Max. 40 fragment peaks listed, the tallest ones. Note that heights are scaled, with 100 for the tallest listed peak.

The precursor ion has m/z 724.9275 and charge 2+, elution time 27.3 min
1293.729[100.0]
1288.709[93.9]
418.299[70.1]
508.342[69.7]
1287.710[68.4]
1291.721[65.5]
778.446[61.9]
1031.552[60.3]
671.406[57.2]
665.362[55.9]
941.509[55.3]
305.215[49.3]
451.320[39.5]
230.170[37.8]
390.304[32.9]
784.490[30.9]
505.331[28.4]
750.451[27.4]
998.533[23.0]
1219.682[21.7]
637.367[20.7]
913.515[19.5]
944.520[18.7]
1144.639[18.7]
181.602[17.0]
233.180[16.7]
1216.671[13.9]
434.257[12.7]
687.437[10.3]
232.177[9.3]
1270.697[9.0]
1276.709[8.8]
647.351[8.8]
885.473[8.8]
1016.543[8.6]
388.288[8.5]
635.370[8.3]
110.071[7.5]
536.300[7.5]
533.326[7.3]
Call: (+304.21)-LSC(+57.02)LYGK(+304.21)
Posterior probability: 0.99
Chemical formula: C53[13C]14H111N11[15N]4O17S
Monoisotopic mass: 1447.8354 Da
Precursor error: +3.5 ppm
Intensity explained: 57%
Backbone bonds with an ion: 6 of 6
From protein: Kynurenine--oxoglutarate transaminase 3 (Kyat3, Q71RI9)
Residues: 111-117
Organism: Mus musculus
Neutral mass: 1447.840 Da
Residues whose order the peaks leave open: none
Peak labels: b1+ (418.299); y2+ (508.342); b4+ (778.446); y6+ (1031.552); y3+ (671.406); b3+ (665.362); b5+ (941.509); cleaved tag (305.215); y1+ (451.320); a1+ (390.304); y4+ (784.490); b2+ (505.331); a4+ (750.451); b6+ (998.533); a3+ (637.367); a5+ (913.515); y5+ (944.520); b3-H2O+ (647.351)

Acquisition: Source species: Mus musculus. Recorded for this sample: multiplex: pooled TMTpro-16plex channels of mixed experimental conditions. enzyme=trypsin. The instrument in this experiment was Orbitrap Eclipse; ions were fragmented by HCD.